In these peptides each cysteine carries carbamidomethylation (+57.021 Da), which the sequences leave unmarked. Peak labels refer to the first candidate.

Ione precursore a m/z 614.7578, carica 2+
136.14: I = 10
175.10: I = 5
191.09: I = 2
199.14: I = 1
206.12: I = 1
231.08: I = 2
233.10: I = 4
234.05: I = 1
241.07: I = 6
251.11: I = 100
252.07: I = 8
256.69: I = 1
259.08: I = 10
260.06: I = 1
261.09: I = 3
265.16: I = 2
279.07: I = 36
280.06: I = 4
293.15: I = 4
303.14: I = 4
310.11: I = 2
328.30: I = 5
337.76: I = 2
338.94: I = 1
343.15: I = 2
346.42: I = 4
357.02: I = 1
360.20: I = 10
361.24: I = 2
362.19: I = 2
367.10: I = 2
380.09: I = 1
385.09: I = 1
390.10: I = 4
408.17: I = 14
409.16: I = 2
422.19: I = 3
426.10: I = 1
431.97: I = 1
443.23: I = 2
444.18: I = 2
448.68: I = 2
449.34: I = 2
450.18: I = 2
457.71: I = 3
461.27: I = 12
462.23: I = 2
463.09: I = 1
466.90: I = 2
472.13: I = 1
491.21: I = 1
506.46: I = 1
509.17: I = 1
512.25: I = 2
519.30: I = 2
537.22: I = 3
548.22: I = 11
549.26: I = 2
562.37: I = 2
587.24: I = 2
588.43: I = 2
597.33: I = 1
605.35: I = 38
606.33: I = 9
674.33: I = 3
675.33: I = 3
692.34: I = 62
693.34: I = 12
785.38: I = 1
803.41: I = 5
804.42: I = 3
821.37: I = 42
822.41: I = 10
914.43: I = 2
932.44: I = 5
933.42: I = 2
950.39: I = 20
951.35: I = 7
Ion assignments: 136.14: Y immonium, 175.10: y1, 251.11: a2, 261.09: b2-H2O, 279.07: b2, 303.14: y2, 360.20: y3, 361.24: y3+i, 390.10: b3-H2O, 408.17: b3, 409.16: b3+i, 461.27: y4, 462.23: y4+i, 537.22: b4, 548.22: y5, 549.26: y5+i, 605.35: y6, 606.33: y6+i, 674.33: y7-H2O, 692.34: y7, 693.34: y7+i, 803.41: y8-H2O, 821.37: y8, 822.41: y8+i, 932.44: y9-H2O, 950.39: y9, 951.35: y9+i
Peptide call: DYEESGSTGQR
Confidence in the match: 99%
Modifications: none; Molecular formula: C48H73N15O23; Calculated mass: 1227.5004 Da; Mass error: +0.5 ppm; Share of listed intensity explained: 79%; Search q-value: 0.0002; Protein: 2-isopropylmalate synthase (leuA, A0ABU5LSE4); Residues: 448-458; Stretches of unproven order: D1-Y2

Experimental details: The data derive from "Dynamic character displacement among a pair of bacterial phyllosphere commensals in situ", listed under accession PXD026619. Species listed for the study: Rhizobium sp. Leaf68 and Sphingomonas sp. Leaf257. Protease for the digest: trypsin. Fragmentation by HCD; spectra measured on Orbitrap Fusion. Fragments were measured at unit resolution, so match them within 0.5 m/z.